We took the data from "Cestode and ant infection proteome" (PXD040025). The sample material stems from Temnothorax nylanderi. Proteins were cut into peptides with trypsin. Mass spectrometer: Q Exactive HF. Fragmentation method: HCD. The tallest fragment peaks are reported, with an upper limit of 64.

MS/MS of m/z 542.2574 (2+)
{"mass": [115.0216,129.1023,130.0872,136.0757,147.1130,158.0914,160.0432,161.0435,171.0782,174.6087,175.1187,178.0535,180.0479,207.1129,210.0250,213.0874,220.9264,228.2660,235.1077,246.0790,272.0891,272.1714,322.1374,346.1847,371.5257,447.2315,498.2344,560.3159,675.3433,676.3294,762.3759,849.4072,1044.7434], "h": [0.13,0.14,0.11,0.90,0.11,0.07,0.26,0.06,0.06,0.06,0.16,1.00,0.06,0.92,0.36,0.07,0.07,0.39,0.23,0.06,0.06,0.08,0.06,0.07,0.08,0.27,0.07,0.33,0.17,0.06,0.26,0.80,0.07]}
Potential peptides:
1. AYSSDITGNR - 99%
PTMs: none
Mass error: +0.9 ppm
Share of listed intensity explained: 56%
Backbone bonds with an ion: 7 of 9
Protein match: Nidogen-2 isoform X1 (LOC112467010, A0A6J1REG2)
Location: 1109-1118
Peak annotations: y1 175.1187; y3 346.1847; y4 447.2315; y5 560.3159; y6 675.3433; y7 762.3759; y8 849.4072; b2 235.1077; b3 322.1374; y1-17 158.0914; a2 207.1129; imm Y 136.0757